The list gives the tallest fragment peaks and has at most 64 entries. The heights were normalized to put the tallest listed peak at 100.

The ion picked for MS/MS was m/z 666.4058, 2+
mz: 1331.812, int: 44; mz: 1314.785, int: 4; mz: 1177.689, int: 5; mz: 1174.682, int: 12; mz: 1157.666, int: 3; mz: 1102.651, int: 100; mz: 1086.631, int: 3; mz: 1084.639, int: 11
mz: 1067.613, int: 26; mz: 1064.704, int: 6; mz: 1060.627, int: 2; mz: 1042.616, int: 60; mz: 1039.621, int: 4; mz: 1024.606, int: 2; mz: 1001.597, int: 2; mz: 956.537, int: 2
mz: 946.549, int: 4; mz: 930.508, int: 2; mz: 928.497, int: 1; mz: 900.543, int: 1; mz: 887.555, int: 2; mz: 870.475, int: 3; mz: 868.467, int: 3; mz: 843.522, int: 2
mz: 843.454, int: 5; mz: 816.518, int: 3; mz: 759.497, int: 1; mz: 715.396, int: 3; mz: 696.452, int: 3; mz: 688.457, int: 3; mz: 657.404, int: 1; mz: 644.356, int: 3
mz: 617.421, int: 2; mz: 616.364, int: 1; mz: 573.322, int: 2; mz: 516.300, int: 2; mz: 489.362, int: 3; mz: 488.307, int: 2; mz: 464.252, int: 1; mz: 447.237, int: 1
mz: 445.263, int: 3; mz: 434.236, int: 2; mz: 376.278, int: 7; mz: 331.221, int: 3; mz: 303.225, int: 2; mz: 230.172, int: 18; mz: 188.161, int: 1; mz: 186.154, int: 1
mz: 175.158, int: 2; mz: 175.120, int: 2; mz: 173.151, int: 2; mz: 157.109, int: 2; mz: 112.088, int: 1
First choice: (+229.16)-TNAGAAQLK(+229.16) (90%)
PTMs: a TMT 6/10/11-plex tag on the N-terminus and a TMT 6/10/11-plex tag on K9
Elemental formula: C52[13C]8H104N14[15N]2O17
Calculated mass: 1330.7974 Da
Protein's organism: Cupriavidus necator
Assignments:
1331.81 → parent
230.17 → whole tag
376.28 → y1
843.45 → b7
715.40 → b6
489.36 → y2
445.26 → b2
331.22 → b1
816.52 → y6
644.36 → b5
688.46 → y4
573.32 → b4
516.30 → b3
1001.60 → y8
617.42 → y3
956.54 → b8
303.23 → a1
488.31 → a3
887.56 → y7
657.40 → parent-H2O++
759.50 → y5
616.36 → a5

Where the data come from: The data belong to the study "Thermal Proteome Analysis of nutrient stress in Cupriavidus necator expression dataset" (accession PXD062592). The sample was prepared from Cupriavidus necator H16. Conditions of this sample: strain: H16; material: cells. Digestion enzyme: trypsin. Data were collected on Q Exactive. Peaks come from MaxQuant's processed lists, in which most multiply charged fragments are given as 1+.